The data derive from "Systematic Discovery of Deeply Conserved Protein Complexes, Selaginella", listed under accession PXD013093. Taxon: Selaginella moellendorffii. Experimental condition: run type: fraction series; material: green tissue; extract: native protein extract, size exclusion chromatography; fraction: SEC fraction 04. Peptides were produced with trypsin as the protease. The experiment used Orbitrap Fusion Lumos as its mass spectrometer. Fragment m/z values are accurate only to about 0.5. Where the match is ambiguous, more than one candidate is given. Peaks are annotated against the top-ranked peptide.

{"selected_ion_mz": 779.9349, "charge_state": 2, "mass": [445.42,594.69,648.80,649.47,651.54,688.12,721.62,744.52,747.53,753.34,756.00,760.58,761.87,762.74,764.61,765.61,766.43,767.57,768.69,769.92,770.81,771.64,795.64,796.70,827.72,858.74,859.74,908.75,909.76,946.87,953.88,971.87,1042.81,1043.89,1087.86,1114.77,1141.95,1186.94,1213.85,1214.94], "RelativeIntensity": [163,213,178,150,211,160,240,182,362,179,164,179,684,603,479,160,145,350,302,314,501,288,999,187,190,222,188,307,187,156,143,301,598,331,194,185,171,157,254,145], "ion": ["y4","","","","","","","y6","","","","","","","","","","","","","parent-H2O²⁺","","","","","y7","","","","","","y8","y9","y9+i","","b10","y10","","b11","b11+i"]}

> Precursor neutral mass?
1557.855 Da, obtained as 2 × (m/z − 1.00728).

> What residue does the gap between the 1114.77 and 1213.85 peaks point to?
That is a gap of 99.08, so it matches valine (V) (residue mass 99.07).

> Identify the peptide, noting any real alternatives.
TSTQVALNWLVAQK (0.99)

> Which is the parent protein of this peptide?
NADP-dependent oxidoreductase domain-containing protein (SELMODRAFT_271529, D8SFF8), residues 297 to 310; it is shared, with other genes numbering 1.